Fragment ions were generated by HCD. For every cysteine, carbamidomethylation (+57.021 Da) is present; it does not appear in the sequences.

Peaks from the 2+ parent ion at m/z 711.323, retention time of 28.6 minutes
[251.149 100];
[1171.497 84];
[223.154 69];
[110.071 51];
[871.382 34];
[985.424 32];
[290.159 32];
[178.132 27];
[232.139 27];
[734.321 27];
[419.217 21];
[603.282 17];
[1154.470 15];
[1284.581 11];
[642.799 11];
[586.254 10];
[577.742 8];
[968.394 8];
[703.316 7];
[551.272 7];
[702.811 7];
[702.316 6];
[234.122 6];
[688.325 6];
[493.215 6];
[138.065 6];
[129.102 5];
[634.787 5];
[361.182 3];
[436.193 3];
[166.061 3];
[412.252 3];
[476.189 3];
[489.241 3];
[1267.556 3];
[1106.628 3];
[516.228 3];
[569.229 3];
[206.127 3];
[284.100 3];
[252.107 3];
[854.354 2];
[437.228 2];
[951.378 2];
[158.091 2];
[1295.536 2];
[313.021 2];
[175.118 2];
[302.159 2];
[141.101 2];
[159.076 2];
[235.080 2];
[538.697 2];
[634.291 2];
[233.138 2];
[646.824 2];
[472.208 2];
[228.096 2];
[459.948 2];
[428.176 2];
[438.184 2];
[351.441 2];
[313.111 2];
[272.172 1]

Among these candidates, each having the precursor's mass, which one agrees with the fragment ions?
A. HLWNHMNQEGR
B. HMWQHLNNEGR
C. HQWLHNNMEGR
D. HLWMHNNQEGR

The peptide is HLWNHMNQEGR (A). The number of matched b and y ions is 18 for A, 5 for B, 5 for C and 13 for D.

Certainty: firm, 99%
Annotation:
ion	m/z
H immonium	110.071
y1-NH3	158.091
y1	175.118
a2	223.154
y2	232.139
b2-H2O	233.138
b2	251.149
int. NH	252.107
y3	361.182
b3-H2O	419.217
y7²⁺	436.193
b3	437.228
int. WNH	438.184
y4-NH3	472.208
y4	489.241
y8²⁺	493.215
b4	551.272
int. WNHM	569.229
y9-NH3²⁺	577.742
y9²⁺	586.254
y5	603.282
y10-NH3²⁺	634.291
y10²⁺	642.799
b5	688.325
prec-H2O²⁺	702.316
prec-NH3²⁺	702.811
prec-NH3²⁺+i	703.316
y6	734.321
y7-NH3	854.354
y7	871.382
y8-NH3	968.394
y8	985.424
y9-NH3	1154.470
y9	1171.497
y10-NH3	1267.556
y10	1284.581